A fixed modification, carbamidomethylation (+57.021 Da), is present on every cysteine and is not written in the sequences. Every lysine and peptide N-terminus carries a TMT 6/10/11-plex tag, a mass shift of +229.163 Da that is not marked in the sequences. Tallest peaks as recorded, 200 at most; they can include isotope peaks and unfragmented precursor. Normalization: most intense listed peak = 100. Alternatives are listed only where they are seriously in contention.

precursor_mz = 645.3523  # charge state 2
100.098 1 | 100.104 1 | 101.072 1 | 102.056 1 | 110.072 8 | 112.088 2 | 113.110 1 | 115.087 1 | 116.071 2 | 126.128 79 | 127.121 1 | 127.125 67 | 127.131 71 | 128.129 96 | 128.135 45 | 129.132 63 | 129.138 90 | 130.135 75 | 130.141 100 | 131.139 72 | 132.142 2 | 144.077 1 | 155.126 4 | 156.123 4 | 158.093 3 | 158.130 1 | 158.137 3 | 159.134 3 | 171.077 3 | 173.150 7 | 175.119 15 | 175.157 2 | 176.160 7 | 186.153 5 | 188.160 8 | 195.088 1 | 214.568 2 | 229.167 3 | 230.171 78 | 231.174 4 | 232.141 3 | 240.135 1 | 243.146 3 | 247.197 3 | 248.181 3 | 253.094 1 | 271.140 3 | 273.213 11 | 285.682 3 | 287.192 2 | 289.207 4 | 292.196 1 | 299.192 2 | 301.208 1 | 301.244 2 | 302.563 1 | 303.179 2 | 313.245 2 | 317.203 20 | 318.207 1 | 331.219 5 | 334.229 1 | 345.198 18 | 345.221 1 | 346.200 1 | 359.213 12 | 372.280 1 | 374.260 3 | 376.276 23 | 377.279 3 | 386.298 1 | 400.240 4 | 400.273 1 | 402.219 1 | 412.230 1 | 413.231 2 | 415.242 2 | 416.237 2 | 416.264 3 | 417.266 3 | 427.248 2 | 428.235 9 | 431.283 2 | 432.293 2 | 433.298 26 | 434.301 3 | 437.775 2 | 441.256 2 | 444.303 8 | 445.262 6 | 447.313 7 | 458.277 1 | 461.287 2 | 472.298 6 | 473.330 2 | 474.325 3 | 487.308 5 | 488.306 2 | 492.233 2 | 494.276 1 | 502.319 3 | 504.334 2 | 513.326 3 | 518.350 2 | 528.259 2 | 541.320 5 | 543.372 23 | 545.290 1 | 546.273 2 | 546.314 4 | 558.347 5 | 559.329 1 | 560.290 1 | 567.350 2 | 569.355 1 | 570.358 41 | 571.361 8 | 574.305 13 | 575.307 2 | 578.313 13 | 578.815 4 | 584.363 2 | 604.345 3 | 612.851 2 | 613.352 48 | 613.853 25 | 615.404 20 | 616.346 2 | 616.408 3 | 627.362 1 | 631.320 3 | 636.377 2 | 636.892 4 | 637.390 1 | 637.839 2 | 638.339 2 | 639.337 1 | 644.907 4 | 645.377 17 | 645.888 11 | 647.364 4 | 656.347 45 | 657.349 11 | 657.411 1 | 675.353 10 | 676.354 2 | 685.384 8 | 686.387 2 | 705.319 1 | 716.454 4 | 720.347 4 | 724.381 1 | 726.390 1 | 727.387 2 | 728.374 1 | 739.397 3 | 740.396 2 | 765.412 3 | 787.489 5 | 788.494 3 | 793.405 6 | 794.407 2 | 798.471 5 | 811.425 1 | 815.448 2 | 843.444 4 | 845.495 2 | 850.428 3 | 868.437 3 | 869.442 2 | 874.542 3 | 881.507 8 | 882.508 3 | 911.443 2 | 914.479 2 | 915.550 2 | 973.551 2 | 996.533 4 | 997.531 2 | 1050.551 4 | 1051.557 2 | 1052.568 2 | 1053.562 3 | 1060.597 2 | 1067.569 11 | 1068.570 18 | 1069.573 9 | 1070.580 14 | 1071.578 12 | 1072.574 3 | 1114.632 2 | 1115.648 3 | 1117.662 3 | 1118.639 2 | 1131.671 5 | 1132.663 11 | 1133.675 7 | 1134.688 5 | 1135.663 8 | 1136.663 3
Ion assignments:
y1 +K	376.276
y2 +G	433.298
y3 +H	570.358
y4 +D	685.384
y5 +L	798.471
b1 +D	345.198
b2 +M(+15.99)	492.233
b4 +LD	720.347
y6-CH4SO	881.507
b2-CH4SO	428.235
b3-CH4SO	541.320
b4-CH4SO	656.347
b5-CH4SO	793.405
b6-CH4SO	850.428
a1	317.203
precursor-CH4SO(2+)	613.352
imm H	110.072
tag ion	230.171
reporter ion	126.128
reporter ion	127.121
reporter ion	127.125
reporter ion	127.131
reporter ion	128.129
reporter ion	128.135
reporter ion	129.132
reporter ion	129.138
reporter ion	130.135
reporter ion	130.141
reporter ion	131.139
reporter ion+i	132.142
tag ion+i	231.174
a1+i	318.207
b1+i	346.200
y1+i	377.279
y2+i	434.301
y3+i	571.361
precursor-CH4SO(2+)+i	613.853
b4-CH4SO+i	657.349
y4+i	686.387
b5-CH4SO+i	794.407
y6-CH4SO+i	882.508
Top candidate: DM(+15.99)LDHGK - 99%
Share of listed intensity explained: 67%; Bond coverage: 6 of 6; Protein match: Kelch-like protein 40 (Klhl40, Q9D783); Location: 25-31; Measured neutral mass: 1288.690 Da; Order not fixed by the main ion series: none

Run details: Sample species: Mus musculus. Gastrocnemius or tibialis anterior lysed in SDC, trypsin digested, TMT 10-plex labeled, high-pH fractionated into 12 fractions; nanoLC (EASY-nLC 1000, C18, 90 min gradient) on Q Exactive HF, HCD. The sample: material: skeletal muscle. Digestion of the proteins employed trypsin. Instrument | Q Exactive HF.